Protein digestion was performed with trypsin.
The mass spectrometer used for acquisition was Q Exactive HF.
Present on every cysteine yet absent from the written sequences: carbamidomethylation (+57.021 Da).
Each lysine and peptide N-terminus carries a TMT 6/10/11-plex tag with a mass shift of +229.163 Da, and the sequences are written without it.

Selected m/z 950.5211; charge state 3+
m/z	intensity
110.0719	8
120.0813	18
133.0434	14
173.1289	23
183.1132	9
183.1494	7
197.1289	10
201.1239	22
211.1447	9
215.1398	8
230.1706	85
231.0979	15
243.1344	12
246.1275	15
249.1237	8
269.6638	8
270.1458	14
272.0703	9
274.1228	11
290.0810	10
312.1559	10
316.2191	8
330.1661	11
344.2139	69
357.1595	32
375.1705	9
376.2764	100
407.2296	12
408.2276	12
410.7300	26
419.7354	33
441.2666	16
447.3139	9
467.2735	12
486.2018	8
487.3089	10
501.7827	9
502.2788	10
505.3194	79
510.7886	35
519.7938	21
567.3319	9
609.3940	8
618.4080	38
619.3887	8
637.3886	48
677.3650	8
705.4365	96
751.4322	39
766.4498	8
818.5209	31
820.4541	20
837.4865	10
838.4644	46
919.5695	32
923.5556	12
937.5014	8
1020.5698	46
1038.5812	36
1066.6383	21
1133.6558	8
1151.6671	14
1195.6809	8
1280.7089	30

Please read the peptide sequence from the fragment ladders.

The precursor at m/z 950.5211, charge 3+, has a neutral mass of 2848.541 Da.

y ladder (C-terminus first), start = water + proton (19.018):
y1 376.2764: +357.2586 = K(+229.16)
y2 505.3194: +129.0430 = E
y3 618.4080: +113.0886 = L/I
y4 705.4365: +87.0285 = S
y5 818.5209: +113.0844 = L/I
y6 919.5695: +101.0486 = T
y7 1066.6383: +147.0688 = F
y8 1195.6809: +129.0426 = E
The last y ion falls 1653.87 short of MH+, which corresponds to a gap, left open

Take a proton (1.007) as the start and read the b series from the N-terminus:
b1 344.2139: +343.2066 = N with the terminal +229.16
b2 441.2666: +97.0527 = P
b4 637.3886: +196.1220 = a gap (could be P + V, in either order)
b5 751.4322: +114.0436 = N
b6 838.4644: +87.0322 = S
b8 1038.5812: +200.1168 = a gap (could be L/I + S, or T + V, in either order)
b9 1151.6671: +113.0859 = L/I
b10 1280.7089: +129.0418 = E

Across the two ladders, b 1280.7089 to the complement of y 1195.6809: 374.17 = a gap, left open

Partial sequence: NP[196.1220 Da]NS[200.1168 Da]LE[374.17 Da]EFTLSLEK. Any L could be I.

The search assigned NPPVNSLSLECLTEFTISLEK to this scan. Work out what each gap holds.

PV accounts for the 196.1220 gap (calc. 196.121).
LS accounts for the 200.1168 gap (calc. 200.116).
C[Carbamidomethyl]LT accounts for the 374.17 gap (calc. 374.162).
The peptide's calculated mass is 2848.530 Da.

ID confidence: 0.99
Identified fragments:
y1	376.2764
y4	705.4365
cleaved tag	230.1706
y2	505.3194
b1	344.2139
b4	637.3886
b6	838.4644
b8-H2O	1020.5698
b5	751.4322
y3	618.4080
b8	1038.5812
internal CLT-H2O	357.1595
y6	919.5695
y5	818.5209
b10	1280.7089
internal SL-CO	173.1289
internal SL	201.1239
y7	1066.6383
b6-H2O	820.4541
imm. F	120.0813
b2	441.2666
internal CL-CO	246.1275
internal TE	231.0979
b9	1151.6671
imm. C(cam)	133.0434
internal LE	243.1344
internal PPVN	408.2276
internal CL	274.1228
internal SLE	330.1661
internal SLE-H2O	312.1559
internal EC	290.0810
internal PV	197.1289
y2-H2O	487.3089
internal EC-H2O	272.0703
internal CLT	375.1705
internal SL-H2O	183.1132
internal LT	215.1398
a4	609.3940
y8	1195.6809
b9-H2O	1133.6558
a1	316.2191
internal FT	249.1237